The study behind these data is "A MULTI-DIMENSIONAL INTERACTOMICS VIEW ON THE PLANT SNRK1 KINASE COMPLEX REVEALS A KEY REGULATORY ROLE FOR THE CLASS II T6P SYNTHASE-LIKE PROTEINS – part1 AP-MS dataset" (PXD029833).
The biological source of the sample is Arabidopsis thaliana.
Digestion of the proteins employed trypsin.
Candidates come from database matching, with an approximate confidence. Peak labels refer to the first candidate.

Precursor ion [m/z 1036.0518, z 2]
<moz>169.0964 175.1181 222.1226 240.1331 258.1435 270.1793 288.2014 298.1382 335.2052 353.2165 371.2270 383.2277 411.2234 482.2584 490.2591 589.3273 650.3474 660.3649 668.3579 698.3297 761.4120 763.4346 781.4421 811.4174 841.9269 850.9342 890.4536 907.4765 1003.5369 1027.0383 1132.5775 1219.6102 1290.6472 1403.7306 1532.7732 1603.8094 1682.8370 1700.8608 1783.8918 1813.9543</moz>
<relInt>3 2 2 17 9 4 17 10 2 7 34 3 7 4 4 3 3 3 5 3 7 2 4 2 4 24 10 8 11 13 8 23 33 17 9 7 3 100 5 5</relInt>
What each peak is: 1700.8608 (y16); 371.2270 (b3); 1290.6472 (y12); 850.9342 (y16²⁺); 1219.6102 (y11); 288.2014 (y2); 1403.7306 (y13); 240.1331 (b2-H2O); 1027.0383 (precursor-H2O²⁺); 1003.5369 (y9); 298.1382 (internal-PAE); 890.4536 (y8); 1532.7732 (y14); 258.1435 (b2); 907.4765 (y17²⁺); 1132.5775 (y10); 411.2234 (internal-IPAE); 353.2165 (b3-H2O); 761.4120 (y7); 1603.8094 (y15); 1813.9543 (y17); 1783.8918 (b17); 668.3579 (b6); 482.2584 (internal-PAEIA); 490.2591 (y4); 781.4421 (b7); 841.9269 (y16-H2O²⁺); 660.3649 (y6); 650.3474 (b6-H2O); 169.0964 (internal-PA); 589.3273 (y5); 1682.8370 (y16-H2O); 175.1181 (y1); 763.4346 (b7-H2O)
Leading candidate: EKIPAEIASEIETAVSDLR, probability 0.99
PTMs: none | Elemental formula: C89H151N23O33 | Error: +2.2 ppm | Share of listed intensity explained: 96% | Bond coverage: 16 of 18 | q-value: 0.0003 | Neutral mass: 2070.089 Da